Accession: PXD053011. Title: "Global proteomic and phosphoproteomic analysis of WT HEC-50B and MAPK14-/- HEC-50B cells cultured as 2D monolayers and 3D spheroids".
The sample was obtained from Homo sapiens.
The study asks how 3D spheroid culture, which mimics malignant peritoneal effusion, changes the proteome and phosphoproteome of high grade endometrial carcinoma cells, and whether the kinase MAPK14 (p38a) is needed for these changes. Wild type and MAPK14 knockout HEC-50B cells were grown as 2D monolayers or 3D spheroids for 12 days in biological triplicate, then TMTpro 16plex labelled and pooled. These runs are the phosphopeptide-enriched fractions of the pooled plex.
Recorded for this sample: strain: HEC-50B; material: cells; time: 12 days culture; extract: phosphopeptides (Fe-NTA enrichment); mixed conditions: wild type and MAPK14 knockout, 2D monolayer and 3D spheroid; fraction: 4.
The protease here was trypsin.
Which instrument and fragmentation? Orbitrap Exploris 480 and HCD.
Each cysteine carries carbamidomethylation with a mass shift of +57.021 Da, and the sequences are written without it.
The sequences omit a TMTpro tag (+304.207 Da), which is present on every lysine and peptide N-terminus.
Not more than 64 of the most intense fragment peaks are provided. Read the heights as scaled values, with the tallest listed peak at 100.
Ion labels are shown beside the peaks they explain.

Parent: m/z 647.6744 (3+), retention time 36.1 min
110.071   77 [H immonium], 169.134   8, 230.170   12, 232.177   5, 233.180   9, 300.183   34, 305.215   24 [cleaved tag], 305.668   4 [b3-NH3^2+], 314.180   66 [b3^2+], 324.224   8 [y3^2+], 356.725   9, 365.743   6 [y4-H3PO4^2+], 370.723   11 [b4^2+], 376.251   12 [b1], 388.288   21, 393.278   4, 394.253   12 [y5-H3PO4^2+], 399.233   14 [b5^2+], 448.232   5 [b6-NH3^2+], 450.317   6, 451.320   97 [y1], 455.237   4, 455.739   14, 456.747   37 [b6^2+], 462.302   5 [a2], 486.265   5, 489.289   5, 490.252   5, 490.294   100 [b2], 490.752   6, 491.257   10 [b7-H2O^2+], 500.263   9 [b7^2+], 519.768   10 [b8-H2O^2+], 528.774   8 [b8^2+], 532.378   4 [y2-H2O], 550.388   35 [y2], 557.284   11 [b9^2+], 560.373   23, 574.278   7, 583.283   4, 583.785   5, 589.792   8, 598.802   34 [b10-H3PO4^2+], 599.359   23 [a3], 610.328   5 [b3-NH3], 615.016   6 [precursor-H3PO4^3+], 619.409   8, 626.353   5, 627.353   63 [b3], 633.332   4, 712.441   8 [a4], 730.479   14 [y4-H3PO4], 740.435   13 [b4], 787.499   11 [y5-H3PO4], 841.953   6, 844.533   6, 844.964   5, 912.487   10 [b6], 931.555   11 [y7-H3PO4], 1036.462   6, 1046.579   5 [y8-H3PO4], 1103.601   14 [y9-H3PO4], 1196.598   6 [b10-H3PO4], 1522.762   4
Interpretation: ANHLGDSGGT[Phospho]PVK
Est. probability: 99%
Modifications: phosphorylation on T10
Molecular formula: C68[13C]14H136N19[15N]4O28P
Calculated monoisotopic mass: 1940.0014 Da
Error: -0.0 ppm
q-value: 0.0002
Protein match: TBC1 domain family member 1 (TBC1D1, Q86TI0)
Protein positions: 643-655
Species: Homo sapiens
Observed mass: 1940.001 Da